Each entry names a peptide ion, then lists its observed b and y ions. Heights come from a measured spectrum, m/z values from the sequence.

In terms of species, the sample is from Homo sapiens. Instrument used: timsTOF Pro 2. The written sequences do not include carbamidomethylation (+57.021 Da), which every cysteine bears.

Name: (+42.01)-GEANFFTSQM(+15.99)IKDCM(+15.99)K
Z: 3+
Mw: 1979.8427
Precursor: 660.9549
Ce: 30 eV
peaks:
405.696 -- 622 <y(6)++>
479.214 -- 906 <y(7)++>
543.243 -- 666 <y(8)++>
569.206 -- 999 <y(4)>
586.759 -- 207 <y(9)++>
810.385 -- 672 <y(6)>
957.420 -- 502 <y(7)>
1024.437 -- 524 <b(9)>
1172.511 -- 371 <y(9)>

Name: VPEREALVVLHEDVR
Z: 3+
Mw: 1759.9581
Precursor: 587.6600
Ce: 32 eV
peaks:
274.187 -- 377 <y(2)>
326.171 -- 766 <b(3)>
384.704 -- 627 <y(6)++>
389.214 -- 166 <y(3)>
398.222 -- 894 <b(7)++>
447.756 -- 649 <b(8)++>
482.272 -- 921 <b(4)>
483.772 -- 727 <y(8)++>
497.290 -- 999 <b(9)++>
518.257 -- 372 <y(4)>
553.832 -- 638 <b(10)++>
611.315 -- 555 <b(5)>
655.316 -- 755 <y(5)>
686.883 -- 827 <b(12)++>
744.396 -- 894 <b(13)++>
768.400 -- 444 <y(6)>
795.436 -- 539 <b(7)>
831.452 -- 716 <y(14)++>
867.468 -- 566 <y(7)>
894.504 -- 361 <b(8)>
993.573 -- 433 <b(9)>
1106.657 -- 117 <b(10)>

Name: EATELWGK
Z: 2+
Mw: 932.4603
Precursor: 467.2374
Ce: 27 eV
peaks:
390.214 -- 890 <y(3)>
503.298 -- 518 <y(4)>
544.261 -- 306 <b(5)>
632.340 -- 565 <y(5)>
730.341 -- 292 <b(6)>
733.388 -- 999 <y(6)>
804.425 -- 558 <y(7)>

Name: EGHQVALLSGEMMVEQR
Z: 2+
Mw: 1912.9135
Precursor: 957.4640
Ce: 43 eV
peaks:
432.220 -- 761 <y(3)>
452.189 -- 708 <b(4)>
531.289 -- 364 <y(4)>
551.257 -- 780 <b(5)>
622.294 -- 635 <b(6)>
662.329 -- 390 <y(5)>
735.378 -- 357 <b(7)>
793.370 -- 536 <y(6)>
848.462 -- 589 <b(8)>
935.495 -- 258 <b(9)>
979.434 -- 271 <y(8)>
1066.466 -- 999 <y(9)>
1121.559 -- 179 <b(11)>
1179.550 -- 867 <y(10)>
1292.634 -- 463 <y(11)>
1363.671 -- 867 <y(12)>
1482.708 -- 748 <b(14)>

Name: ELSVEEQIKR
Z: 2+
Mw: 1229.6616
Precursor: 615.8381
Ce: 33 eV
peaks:
330.166 -- 964 <b(3)>
544.357 -- 517 <y(4)>
558.277 -- 494 <b(5)>
673.399 -- 666 <y(5)>
802.442 -- 999 <y(6)>
815.378 -- 580 <b(7)>
901.510 -- 700 <y(7)>
988.542 -- 505 <y(8)>
1056.557 -- 379 <b(9)>

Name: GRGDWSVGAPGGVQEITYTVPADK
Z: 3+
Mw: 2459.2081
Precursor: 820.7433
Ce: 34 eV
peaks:
430.230 -- 485 <y(4)>
549.260 -- 639 <b(12)++>
598.794 -- 739 <b(13)++>
630.346 -- 389 <y(6)>
632.825 -- 428 <y(11)++>
662.823 -- 572 <b(14)++>
727.345 -- 692 <b(15)++>
758.358 -- 648 <b(7)>
787.907 -- 451 <y(15)++>
793.409 -- 586 <y(7)>
815.379 -- 360 <b(8)>
886.417 -- 682 <b(9)>
894.457 -- 523 <y(8)>
915.942 -- 999 <b(18)++>
966.466 -- 730 <b(19)++>
1007.541 -- 500 <y(9)>
1136.583 -- 235 <y(10)>
1196.581 -- 307 <b(13)>
1264.642 -- 514 <y(11)>